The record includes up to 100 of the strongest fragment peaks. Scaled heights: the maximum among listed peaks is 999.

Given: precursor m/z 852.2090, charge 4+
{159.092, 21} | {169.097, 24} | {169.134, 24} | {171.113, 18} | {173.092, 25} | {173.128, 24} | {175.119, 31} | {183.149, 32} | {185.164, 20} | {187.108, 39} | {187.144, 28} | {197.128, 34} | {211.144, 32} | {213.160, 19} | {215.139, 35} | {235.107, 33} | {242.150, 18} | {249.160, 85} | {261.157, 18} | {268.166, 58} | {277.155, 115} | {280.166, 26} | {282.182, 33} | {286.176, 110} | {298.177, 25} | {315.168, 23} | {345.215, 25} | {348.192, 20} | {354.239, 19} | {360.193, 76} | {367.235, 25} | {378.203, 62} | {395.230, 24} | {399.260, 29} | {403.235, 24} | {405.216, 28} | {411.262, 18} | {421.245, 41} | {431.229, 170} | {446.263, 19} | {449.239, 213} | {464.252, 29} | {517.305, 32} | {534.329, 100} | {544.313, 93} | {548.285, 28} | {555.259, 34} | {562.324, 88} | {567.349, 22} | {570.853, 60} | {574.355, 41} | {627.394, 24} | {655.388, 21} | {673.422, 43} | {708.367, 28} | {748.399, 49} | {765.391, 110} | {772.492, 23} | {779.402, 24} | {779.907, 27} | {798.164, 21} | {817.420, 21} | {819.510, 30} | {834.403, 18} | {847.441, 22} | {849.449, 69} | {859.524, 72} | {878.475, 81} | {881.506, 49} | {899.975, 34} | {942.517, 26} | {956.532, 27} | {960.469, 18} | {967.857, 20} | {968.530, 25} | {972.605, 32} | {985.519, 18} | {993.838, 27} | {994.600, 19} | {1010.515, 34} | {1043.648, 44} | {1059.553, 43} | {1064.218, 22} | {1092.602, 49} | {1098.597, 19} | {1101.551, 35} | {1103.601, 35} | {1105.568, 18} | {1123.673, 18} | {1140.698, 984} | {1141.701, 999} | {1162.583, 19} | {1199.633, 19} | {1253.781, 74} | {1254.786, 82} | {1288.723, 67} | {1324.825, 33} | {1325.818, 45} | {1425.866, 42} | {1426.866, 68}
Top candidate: DTAGQKGTGKWTAIAALQYGVPVTLIGEAVFSR
Chance of being right: 90%
Formula: C154H245N41O46; Theoretical neutral mass: 3404.8092 Da; Explained intensity: 12%; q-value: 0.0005; Protein: 6-phosphogluconate dehydrogenase, decarboxylating (Pgd, P41572); Residues: 254-286; Protein's organism: Drosophila melanogaster; Residues the ladder does not order: D1-A16, L17-Q18, Y19-V21, P22-V23, T24-L25, E28-S32
Identified fragments: 159.092: imm(W); 175.119: y1; 431.229: y8-NH3 2+; 708.367: y6; 765.391: y7; 779.402: b16 2+; 779.907: b16 2+ iso1; 878.475: y8; 899.975: b18 2+; 1059.553: b21 2+; 1092.602: y10; 1199.633: b24-NH3 2+; 1288.723: y12
Likely interfering peptide: YLTALPAISVVTNVLK, charge 2, m/z 851.51; its peaks: 277.155: b2; 378.203: b3; 449.239: b4; 562.324: b5; 574.355: y5; 673.422: y6; 772.492: y7; 859.524: y8; 972.605: y9; 1043.648: y10; 1140.698: y11; 1253.781: y12; 1324.825: y13; 1425.866: y14

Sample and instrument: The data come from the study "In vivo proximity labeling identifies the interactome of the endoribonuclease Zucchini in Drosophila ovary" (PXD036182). Sample organism: Drosophila melanogaster. Cleavage enzyme: trypsin. Acquisition details: instrument Orbitrap Eclipse, fragmentation HCD.